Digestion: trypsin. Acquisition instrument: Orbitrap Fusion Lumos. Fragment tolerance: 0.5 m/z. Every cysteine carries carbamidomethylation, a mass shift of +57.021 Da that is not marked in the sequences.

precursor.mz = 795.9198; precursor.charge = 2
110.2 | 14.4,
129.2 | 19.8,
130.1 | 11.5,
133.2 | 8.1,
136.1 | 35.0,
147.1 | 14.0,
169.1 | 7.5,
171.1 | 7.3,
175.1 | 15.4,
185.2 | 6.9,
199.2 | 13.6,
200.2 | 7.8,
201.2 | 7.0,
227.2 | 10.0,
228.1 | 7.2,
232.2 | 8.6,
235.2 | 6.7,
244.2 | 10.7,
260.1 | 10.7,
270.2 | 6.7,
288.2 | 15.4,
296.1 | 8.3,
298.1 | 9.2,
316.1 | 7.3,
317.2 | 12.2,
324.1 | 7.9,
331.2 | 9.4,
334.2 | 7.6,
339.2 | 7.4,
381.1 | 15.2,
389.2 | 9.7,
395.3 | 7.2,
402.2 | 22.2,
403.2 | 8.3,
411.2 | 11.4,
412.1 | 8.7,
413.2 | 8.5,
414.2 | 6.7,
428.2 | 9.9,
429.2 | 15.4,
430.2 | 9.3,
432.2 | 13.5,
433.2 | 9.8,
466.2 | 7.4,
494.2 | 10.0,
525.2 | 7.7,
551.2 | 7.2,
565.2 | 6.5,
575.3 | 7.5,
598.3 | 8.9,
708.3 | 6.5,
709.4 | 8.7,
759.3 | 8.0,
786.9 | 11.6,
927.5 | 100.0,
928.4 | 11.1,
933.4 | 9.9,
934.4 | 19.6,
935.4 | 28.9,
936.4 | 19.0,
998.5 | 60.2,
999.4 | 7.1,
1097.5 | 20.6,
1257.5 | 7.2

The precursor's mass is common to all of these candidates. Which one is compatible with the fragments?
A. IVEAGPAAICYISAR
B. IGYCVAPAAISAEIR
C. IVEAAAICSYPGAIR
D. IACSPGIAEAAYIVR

Candidate B.

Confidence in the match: 99%
Ion assignments: imm Y at 136.1, b2 at 171.1, y1 at 175.1, y2-H2O at 270.2, y2 at 288.2, b3-H2O at 316.1, b3 at 334.2, a4 at 466.2, b4 at 494.2, a5 at 565.2, y7 at 759.3, precursor-H2O 2+ at 786.9, y9 at 927.5, y9 M+1 at 928.4, y10 at 998.5, y10 M+1 at 999.4, y11 at 1097.5, y12 at 1257.5